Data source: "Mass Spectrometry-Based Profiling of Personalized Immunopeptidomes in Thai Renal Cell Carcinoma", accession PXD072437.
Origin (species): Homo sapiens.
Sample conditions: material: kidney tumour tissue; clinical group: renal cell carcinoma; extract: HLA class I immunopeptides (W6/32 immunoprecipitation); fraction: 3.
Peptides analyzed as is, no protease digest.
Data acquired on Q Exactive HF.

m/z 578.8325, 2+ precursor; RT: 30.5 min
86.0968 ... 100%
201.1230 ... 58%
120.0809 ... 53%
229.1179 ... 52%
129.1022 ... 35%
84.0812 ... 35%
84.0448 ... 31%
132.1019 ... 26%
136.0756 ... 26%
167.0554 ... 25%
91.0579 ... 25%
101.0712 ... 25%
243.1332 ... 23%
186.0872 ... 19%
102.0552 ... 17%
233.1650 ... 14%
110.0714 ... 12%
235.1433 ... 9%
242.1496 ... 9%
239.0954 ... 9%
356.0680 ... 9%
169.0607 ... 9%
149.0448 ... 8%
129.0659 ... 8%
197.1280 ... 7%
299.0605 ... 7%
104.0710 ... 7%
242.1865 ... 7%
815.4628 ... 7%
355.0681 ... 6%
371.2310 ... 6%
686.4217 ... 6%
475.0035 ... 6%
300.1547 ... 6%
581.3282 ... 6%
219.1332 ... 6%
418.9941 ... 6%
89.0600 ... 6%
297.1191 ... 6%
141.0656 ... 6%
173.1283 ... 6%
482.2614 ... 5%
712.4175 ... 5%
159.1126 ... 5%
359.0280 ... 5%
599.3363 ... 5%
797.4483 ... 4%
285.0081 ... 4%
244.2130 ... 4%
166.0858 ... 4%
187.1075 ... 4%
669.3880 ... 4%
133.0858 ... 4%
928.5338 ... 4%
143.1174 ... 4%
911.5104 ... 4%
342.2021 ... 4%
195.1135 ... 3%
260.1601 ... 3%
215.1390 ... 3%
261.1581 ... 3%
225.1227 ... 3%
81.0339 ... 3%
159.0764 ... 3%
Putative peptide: VEIKELQGQL
Match confidence: 99%
Molecular formula: C51H89N13O17
Error: +0.4 ppm
Intensity explained: 51%
Bond coverage: 6 of 9
Protein's organism: Homo sapiens
Neutral mass: 1155.650 Da
Residues the ladder does not order: V1-E2, K4-E5, Q7-G8
Assignments:
86.0968 ... 100% (imm. L/I)
201.1230 ... 58% (a2)
120.0809 ... 53% (?)
229.1179 ... 52% (b2)
129.1022 ... 35% (?)
84.0812 ... 35% (imm. K-NH3)
84.0448 ... 31% (imm. E-H2O)
132.1019 ... 26% (y1)
136.0756 ... 26% (?)
167.0554 ... 25% (?)
91.0579 ... 25% (?)
101.0712 ... 25% (imm. Q)
243.1332 ... 23% (y2-NH3)
186.0872 ... 19% (?)
102.0552 ... 17% (imm. E)
233.1650 ... 14% (?)
110.0714 ... 12% (?)
235.1433 ... 9% (?)
242.1496 ... 9% (y2-H2O)
239.0954 ... 9% (?)
356.0680 ... 9% (?)
169.0607 ... 9% (?)
149.0448 ... 8% (?)
129.0659 ... 8% (?)
197.1280 ... 7% (?)
299.0605 ... 7% (?)
104.0710 ... 7% (?)
242.1865 ... 7% (?)
815.4628 ... 7% (y7)
355.0681 ... 6% (?)
371.2310 ... 6% (int. EIK)
686.4217 ... 6% (?)
475.0035 ... 6% (?)
300.1547 ... 6% (y3-NH3)
581.3282 ... 6% (b5-H2O)
219.1332 ... 6% (?)
418.9941 ... 6% (?)
89.0600 ... 6% (?)
297.1191 ... 6% (?)
141.0656 ... 6% (?)
173.1283 ... 6% (?)
482.2614 ... 5% (?)
712.4175 ... 5% (b6)
159.1126 ... 5% (?)
359.0280 ... 5% (?)
599.3363 ... 5% (b5)
797.4483 ... 4% (y7-H2O)
285.0081 ... 4% (?)
244.2130 ... 4% (?)
166.0858 ... 4% (?)
187.1075 ... 4% (?)
669.3880 ... 4% (?)
133.0858 ... 4% (?)
928.5338 ... 4% (y8)
143.1174 ... 4% (?)
911.5104 ... 4% (y8-NH3)
342.2021 ... 4% (b3)
195.1135 ... 3% (?)
260.1601 ... 3% (y2)
215.1390 ... 3% (?)
261.1581 ... 3% (?)
225.1227 ... 3% (?)
81.0339 ... 3% (?)
159.0764 ... 3% (?)